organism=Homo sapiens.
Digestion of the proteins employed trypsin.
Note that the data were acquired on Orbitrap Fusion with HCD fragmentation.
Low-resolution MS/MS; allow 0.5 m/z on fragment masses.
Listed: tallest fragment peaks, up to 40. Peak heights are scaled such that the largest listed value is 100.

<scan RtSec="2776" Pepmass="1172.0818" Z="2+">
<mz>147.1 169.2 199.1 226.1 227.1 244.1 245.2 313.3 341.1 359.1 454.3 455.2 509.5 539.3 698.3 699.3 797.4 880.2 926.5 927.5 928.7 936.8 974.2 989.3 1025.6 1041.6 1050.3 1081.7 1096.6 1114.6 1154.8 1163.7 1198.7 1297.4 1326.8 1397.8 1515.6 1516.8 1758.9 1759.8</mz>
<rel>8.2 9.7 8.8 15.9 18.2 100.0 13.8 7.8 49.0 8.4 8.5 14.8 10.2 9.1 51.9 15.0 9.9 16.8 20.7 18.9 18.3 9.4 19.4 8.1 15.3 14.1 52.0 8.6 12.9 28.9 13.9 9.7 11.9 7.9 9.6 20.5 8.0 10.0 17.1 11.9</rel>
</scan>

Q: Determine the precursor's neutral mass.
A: 2342.149 Da, i.e. (m/z − 1.00728) × 2.

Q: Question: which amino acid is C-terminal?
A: Lysine [K].

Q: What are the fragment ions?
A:
ion	m/z
y1 +K	147.1
y2 +P	244.1
y3 +D	359.1
y6 +PNK	698.3
y7 +V	797.4
y8 +E	926.5
y9 +V	1025.6
y10 +A	1096.6
y12 +ET	1326.8
y13 +A	1397.8
y16 +PTY	1758.9
y16^2+	880.2
y19^2+ +PEN	1050.3
b2 +LM	245.2
y2-18	226.1
y3-18	341.1
b2-18 or y2-17	227.1
y6 13C	699.3
y16 13C	1759.8

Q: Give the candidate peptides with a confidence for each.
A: LMPENPTYAETAVEVPNKDPK [99%]